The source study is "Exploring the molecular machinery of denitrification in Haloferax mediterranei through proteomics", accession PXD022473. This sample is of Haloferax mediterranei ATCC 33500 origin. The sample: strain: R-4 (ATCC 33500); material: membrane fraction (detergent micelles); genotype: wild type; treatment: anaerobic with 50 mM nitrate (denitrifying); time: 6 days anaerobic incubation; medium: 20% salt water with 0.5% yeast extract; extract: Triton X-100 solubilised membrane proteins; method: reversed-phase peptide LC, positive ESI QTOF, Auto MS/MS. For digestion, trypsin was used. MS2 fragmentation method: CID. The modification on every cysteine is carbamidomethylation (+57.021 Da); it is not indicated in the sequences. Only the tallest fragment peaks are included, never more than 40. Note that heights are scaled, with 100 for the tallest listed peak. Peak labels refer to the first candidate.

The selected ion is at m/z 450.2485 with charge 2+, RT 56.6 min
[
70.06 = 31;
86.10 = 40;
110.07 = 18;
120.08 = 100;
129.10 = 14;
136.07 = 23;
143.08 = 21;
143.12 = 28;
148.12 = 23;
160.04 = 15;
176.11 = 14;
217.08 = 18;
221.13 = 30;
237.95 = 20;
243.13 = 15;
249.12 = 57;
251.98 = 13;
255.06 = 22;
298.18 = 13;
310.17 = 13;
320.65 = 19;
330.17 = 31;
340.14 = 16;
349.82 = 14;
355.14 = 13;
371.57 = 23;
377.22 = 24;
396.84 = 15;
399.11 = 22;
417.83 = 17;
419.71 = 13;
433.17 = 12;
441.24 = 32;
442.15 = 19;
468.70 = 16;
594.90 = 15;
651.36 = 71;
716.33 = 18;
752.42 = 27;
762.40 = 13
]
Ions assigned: 86.10: immonium L/I; 120.08: immonium F; 129.10: y1-H2O; 136.07: immonium Y; 221.13: a2; 249.12: b2; 441.24: precursor-H2O++; 651.36: y5; 752.42: y6
Shortlist: {"FTVELYK": 0.65}